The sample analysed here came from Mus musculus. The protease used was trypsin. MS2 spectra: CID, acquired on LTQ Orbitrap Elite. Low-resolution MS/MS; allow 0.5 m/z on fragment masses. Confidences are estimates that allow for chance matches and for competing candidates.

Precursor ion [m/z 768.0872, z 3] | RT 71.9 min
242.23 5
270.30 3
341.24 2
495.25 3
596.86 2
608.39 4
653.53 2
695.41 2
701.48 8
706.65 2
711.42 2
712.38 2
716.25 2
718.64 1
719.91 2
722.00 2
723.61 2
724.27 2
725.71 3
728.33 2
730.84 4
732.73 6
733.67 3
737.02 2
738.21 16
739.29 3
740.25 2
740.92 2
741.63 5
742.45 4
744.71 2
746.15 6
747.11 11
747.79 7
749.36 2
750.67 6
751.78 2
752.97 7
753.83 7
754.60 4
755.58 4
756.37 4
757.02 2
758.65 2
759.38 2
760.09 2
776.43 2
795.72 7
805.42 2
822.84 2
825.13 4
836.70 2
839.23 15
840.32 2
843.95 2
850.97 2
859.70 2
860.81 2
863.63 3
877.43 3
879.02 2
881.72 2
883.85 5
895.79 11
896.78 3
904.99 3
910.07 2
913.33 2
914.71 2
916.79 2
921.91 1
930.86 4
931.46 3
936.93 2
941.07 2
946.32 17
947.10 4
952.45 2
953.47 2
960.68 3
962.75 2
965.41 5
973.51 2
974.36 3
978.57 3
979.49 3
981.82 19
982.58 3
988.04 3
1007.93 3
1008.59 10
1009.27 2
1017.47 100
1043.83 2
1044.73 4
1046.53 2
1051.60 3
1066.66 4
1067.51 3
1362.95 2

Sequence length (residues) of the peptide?
20 residues long.

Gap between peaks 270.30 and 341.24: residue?
A gap of 70.94 fits alanine (A), residue mass 71.04.

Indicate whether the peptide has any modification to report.
Yes. What should be reported: carbamidomethylation on the N-terminus.

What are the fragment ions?
a2 = 242.23, b2 = 270.30, b3 = 341.24, b6-H2O = 608.39, y12^2 = 738.21, y14^2 = 839.23, y15^2 = 895.79, y16^2 = 946.32, y17^2 = 981.82, y18^2 = 1017.47, y19^2 = 1066.66

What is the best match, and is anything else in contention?
- [Carbamidomethyl]-IVAATLSDPELFKEWKGNVK - 0.85

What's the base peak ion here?
The annotation at m/z 1017.47 is y18^2, which stands for the last 18 residues (AATLSDPELFKEWKGNVK), charge 2+.